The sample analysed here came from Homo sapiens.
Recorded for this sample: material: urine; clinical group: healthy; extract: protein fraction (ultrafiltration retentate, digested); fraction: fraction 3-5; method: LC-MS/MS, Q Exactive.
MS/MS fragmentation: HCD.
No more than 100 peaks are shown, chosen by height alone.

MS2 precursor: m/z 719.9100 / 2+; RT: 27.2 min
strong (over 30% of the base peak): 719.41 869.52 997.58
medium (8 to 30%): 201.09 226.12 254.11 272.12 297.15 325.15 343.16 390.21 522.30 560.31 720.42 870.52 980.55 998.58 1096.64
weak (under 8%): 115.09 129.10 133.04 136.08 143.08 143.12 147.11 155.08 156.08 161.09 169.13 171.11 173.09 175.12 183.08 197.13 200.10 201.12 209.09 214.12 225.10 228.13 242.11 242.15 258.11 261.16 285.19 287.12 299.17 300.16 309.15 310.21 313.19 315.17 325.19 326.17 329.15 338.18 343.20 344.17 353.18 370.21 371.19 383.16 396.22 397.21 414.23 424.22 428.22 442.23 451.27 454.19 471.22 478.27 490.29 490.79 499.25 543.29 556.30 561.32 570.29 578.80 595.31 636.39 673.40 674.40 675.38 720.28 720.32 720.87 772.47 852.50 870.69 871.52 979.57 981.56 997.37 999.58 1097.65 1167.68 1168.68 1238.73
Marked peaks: 869.52 y8, 997.58 y9, 870.52 y8 iso1, 272.12 b3, 343.16 b4, 325.15 b4-H2O, 1096.64 y10, 560.31 y5, 254.11 b3-H2O, 980.55 y9-NH3, 998.58 y9 iso1, 201.09 b2, 390.21 y3, 226.12 int(QP), 673.40 y6, 175.12 y1, 442.23 b5, 171.11 int(AV), 414.23 a5, 228.13 int(VQ), 1167.68 y11, 1097.65 y10 iso1, 490.29 y9-H2O++, 214.12 int(AAA), 424.22 b5-H2O, 143.12 int(AV-CO), 197.13 int(PV), 981.56 y9-NH3 iso1, 143.08 int(AA), 979.57 y9-H2O, 396.22 int(AVQP), 772.47 y7, 173.09 a2, 315.17 a4, 490.79 y9-H2O++ iso1, 313.19 int(AAAV), 242.15 int(AAV), 299.17 int(AVQ), 169.13 int(PV-CO), 183.08 b2-H2O, 570.29 b6, 871.52 y8 iso2, 325.19 int(VQP), 852.50 y8-NH3, 115.09 int(AA-CO), 1168.68 y11 iso1, 201.12 int(IS), 370.21 int(AAVQ), 344.17 b4 iso1, 561.32 y5 iso1, 1238.73 y12, 674.40 y6 iso1, 310.21 int(PVI), 999.58 y9 iso2, 543.29 y5-NH3
Candidates:
* EAAAVQPVIGISQR [fairly confident]
PTMs: none; Mass error: +8.0 ppm; Intensity explained: 75%; Bonds covered: 10 of 13; Protein match: Phosphoinositide-3-kinase-interacting protein 1 (PIK3IP1, Q96FE7); Location: 142-155; Organism: Homo sapiens; Observed mass: 1437.805 Da